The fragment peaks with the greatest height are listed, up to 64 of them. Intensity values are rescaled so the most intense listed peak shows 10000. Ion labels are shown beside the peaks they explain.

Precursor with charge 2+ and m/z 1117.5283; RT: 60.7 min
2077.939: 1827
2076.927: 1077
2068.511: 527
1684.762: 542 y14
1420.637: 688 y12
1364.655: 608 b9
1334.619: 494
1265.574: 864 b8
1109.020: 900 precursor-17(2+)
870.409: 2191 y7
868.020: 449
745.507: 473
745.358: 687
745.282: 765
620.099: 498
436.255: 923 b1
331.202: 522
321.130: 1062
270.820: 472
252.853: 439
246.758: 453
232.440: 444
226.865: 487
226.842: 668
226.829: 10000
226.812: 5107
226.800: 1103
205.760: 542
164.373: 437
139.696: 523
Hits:
  (tmtpro)-MNTYSYNSVPYNAYSR: 0.90
Modifications: a TMTpro tag on the N-terminus | Chemical formula: C93[13C]7H145N23[15N]2O31S | Theoretical neutral mass: 2233.0435 Da | Precursor error: -0.6 ppm | Matched intensity: 19% | Backbone bonds with an ion: 5 of 15 | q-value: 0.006 | Species: Bdellovibrio bacteriovorus

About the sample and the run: The biological material was derived from Bdellovibrio bacteriovorus HD100. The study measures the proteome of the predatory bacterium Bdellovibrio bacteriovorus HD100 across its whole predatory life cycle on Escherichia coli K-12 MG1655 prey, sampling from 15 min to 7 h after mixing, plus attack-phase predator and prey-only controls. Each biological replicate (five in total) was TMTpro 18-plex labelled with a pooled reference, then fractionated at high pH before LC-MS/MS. Peptides were produced with trypsin as the protease. The instrument was Orbitrap Fusion Lumos.